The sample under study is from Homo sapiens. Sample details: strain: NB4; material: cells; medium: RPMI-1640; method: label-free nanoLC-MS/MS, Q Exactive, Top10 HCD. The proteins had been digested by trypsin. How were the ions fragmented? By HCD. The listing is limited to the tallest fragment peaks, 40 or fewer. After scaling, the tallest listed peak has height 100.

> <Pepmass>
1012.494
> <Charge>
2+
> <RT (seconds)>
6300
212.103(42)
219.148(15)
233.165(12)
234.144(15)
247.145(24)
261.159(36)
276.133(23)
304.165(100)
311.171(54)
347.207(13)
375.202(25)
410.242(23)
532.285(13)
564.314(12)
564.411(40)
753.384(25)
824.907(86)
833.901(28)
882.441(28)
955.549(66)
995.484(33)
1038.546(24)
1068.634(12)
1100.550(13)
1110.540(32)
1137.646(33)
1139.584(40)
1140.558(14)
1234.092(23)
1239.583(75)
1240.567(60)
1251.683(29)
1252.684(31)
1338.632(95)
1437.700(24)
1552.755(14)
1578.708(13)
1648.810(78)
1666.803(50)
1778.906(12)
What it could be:
  VFGAPNVVEDEIDQYLSK isolated at M+1 | very likely
Mods: none
Calculated mass: 2021.9946 Da
Bonds covered: 9 of 17
Species: Homo sapiens
Observed mass: 2022.973 Da (M+1 peak)
Matched peaks:
304.17: b3
1338.63: y11
824.91: y14++
1648.81: y14
1239.58: y10
311.17: internal PNV
212.10: internal PN
1110.54: y9
375.20: b4
753.38: y6
1437.70: y12
247.15: b2
410.24: internal PNVV
276.13: internal FGA
219.15: a2
234.14: y2
347.21: a4